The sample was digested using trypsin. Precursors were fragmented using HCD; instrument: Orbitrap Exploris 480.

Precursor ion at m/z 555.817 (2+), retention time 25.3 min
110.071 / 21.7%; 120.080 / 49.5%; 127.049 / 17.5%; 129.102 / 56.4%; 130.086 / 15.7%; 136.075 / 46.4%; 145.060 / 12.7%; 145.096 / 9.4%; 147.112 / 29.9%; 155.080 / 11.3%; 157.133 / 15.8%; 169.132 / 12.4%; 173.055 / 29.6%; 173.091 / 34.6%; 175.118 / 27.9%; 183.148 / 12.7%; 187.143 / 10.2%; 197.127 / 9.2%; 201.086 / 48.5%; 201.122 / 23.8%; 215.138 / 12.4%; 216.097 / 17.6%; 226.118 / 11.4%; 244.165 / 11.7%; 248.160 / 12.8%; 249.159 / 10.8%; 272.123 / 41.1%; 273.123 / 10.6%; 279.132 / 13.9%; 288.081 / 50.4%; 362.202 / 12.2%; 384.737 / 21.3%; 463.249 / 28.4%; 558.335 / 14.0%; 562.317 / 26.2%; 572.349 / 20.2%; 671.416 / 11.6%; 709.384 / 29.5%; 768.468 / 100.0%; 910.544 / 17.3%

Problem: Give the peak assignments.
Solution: 175.118 [y1 +R] | 558.335 [y5] | 671.416 [y6 +L] | 768.468 [y7 +P] | 384.737 [y7^2+] | 910.544 [y9 +AA] | 201.086 [b2 +AE] | 272.123 [b3 +A] | 173.091 [a2]

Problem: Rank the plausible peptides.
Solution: AEAAPLLQAAR
Reliability: 0.99
Other candidates: n/a

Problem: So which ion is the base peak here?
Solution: The m/z 768.468 peak is y7, meaning the last 7 residues (PLLQAAR), charge 1+.

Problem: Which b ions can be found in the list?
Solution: b2 and b3.

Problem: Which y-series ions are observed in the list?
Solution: y1, y5, y6, y7 and y9.